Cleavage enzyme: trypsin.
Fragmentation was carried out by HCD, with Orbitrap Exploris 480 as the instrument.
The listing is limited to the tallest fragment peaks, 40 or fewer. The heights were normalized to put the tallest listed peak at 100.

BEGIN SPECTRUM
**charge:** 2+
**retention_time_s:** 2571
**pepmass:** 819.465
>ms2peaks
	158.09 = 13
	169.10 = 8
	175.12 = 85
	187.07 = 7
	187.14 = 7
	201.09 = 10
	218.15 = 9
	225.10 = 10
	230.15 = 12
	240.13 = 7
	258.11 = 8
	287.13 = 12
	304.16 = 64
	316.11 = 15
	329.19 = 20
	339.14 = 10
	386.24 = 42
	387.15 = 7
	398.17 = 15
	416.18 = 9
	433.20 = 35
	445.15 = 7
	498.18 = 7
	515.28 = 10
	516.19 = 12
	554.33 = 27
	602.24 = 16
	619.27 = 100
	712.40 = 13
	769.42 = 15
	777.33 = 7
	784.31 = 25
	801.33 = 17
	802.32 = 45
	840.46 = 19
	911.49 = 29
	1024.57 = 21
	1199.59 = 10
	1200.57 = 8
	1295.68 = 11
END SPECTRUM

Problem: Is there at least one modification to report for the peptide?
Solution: Modifications to report: none.

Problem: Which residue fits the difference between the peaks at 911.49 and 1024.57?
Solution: With a residue mass of 113.08, leucine or isoleucine (L/I) matches the gap of 113.08.

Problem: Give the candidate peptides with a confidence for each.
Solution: ITKGDVLAAGSAPAPAAK
Assignment confidence: 99%

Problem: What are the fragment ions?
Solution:
187.14  a2
218.15  y2
240.13  internal APA
287.13  internal AAGS
386.24  y4
515.28  b5
554.33  y6
712.40  y8
769.42  y9
840.46  y10
911.49  y11
1024.57  y12
1295.68  y15

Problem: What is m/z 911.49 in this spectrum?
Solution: m/z 911.49 = y11; the last 11 residues (AAGSAPAPAAK), charge 1+.

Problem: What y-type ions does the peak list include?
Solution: y2, y4, y6, y8, y9, y10, y11, y12 and y15.

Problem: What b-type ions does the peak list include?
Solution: b5.

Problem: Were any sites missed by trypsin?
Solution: 1, on the C-terminal side of K3.